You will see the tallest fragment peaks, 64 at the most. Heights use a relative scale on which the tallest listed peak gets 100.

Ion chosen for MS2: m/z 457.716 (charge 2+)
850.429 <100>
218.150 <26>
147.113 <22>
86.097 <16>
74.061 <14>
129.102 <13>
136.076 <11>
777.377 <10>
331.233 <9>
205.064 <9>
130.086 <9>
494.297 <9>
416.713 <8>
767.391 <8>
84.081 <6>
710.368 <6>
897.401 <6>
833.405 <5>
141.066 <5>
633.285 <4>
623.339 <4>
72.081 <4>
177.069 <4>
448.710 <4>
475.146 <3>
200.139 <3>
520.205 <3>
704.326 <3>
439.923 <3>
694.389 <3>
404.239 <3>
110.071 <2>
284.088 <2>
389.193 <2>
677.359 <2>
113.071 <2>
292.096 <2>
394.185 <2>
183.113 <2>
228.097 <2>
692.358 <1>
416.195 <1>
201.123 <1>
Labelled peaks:
147.113	y1
218.150	y2
331.233	y3
494.297	y4
623.339	y5
710.368	y6
767.391	y7
205.064	b2
292.096	b3
129.102	y1-18
130.086	y1-17
200.139	y2-18
201.123	y2-17
692.358	y6-18
141.066	b2-64
228.097	b3-64
520.205	b5-64
633.285	b6-64
704.326	b7-64
177.069	a2
448.710	parent-18^2+
84.081	Imm-K-17
86.097	Imm-L/I
136.076	Imm-Y
Possible sequences:
  M(ox)GSEYLAK	99%
Modifications: oxidation on M1
Molecular formula: C39H63N9O14S
Theoretical neutral mass: 913.4215 Da
Bond coverage: 7 of 7
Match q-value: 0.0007
Neutral mass: 913.417 Da
Residues whose order the peaks leave open: none

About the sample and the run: Sample organism: Arabidopsis thaliana. Conditions of this sample: strain: Col-0; material: root; treatment: biotin 150 µM, 1 h; extract: streptavidin pull-down of biotinylated proteins. The digestion used trypsin. Recorded on Q Exactive HF. Note that fragments of known charge are reported as if singly charged.